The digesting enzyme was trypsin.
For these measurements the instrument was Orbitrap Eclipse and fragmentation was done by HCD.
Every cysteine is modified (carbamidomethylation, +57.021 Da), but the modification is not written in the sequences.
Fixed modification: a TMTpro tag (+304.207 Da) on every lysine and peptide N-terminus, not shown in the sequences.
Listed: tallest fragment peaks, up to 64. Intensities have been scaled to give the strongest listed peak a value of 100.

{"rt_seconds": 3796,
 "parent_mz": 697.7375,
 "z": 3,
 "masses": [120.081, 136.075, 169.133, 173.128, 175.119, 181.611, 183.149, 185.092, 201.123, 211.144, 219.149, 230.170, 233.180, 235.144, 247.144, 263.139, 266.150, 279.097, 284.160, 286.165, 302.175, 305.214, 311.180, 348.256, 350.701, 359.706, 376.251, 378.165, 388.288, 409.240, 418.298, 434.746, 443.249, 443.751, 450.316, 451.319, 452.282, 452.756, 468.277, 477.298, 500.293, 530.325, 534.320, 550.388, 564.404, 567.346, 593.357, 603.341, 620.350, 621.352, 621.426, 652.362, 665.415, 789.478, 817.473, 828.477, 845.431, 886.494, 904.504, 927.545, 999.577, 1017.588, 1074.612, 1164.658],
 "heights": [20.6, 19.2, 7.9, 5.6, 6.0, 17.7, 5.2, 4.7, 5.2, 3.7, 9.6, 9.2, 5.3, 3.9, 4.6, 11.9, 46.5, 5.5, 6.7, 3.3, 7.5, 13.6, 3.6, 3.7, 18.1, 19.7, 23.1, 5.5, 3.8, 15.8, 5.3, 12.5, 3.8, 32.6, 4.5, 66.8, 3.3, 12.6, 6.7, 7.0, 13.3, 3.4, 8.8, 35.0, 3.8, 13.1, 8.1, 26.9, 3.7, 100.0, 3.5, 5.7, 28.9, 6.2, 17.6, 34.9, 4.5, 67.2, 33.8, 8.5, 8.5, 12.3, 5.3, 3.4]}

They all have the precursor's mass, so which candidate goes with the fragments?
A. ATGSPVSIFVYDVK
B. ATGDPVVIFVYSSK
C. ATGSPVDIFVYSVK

A fits best.

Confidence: 0.99
Marked peaks: {"120.08": "immonium F", "136.08": "immonium Y", "173.13": "internal SI-CO", "185.09": "internal SP", "201.12": "internal SI", "219.15": "internal FV-CO", "235.14": "internal VY-CO", "247.14": "internal FV", "263.14": "internal VY", "266.15": "internal SPV-H2O", "279.10": "internal YD", "284.16": "internal SPV", "305.21": "tag ion", "348.26": "a1", "376.25": "b1", "378.17": "internal VYD", "451.32": "y1", "477.30": "b2", "534.32": "b3", "550.39": "y2", "593.36": "a4", "603.34": "b4-H2O", "621.35": "b4", "665.42": "y3", "789.48": "a6", "817.47": "b6", "828.48": "y4", "886.49": "b7-H2O", "904.50": "b7", "927.55": "y5", "999.58": "b8-H2O", "1017.59": "b8", "1074.61": "y6", "1164.66": "b9"}